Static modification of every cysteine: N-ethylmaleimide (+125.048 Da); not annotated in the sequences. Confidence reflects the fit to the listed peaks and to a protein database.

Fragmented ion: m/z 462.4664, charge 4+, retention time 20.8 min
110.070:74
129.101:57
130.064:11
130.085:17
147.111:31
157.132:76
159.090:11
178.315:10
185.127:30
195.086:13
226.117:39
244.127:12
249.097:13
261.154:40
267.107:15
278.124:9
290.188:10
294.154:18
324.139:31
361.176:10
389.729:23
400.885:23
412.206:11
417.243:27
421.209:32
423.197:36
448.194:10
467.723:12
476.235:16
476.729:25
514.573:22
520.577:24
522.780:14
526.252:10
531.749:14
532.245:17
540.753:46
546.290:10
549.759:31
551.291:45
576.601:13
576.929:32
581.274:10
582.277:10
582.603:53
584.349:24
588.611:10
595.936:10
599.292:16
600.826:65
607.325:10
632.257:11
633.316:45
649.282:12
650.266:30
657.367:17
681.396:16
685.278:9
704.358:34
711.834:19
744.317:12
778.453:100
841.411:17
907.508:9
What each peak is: 147.111 y1 +K, 261.154 y2 +N, 417.243 y4 +GV, 546.290 y5 +E, 633.316 y6 +S, 704.358 y7 +A, 841.411 y8 +H, 421.209 y8²⁺, 549.759 y10²⁺ +EQ, 599.292 y11²⁺ +V, 711.834 y13²⁺ +QN[Ammonia-loss], 520.577 y14³⁺ +H, 582.603 y15³⁺ +W, 650.266 b5, 744.317 b13²⁺, 129.101 y1-H2O, 130.085 y1-NH3, 244.127 y2-NH3, 412.206 y8-H2O²⁺, 476.235 y9-H2O²⁺, 476.729 y9-NH3²⁺, 540.753 y10-H2O²⁺, 632.257 b5-H2O, 110.070 H immonium, 159.090 W immonium
Call: TWHQN[Ammonia-loss]VEQHASEGVNK
Match confidence: 45%
Other possibilities: TWHQ[Ammonia-loss]NVEQHASEGVNK (30%)
Positional isomers that this scan does not fully resolve.
Observed mass: 1845.836 Da

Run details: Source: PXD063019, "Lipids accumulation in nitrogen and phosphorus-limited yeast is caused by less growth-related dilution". Species listed for the study: Yarrowia lipolytica and Rhodotorula toruloides. The peptides result from digestion with trypsin. The peptide ions were fragmented by HCD.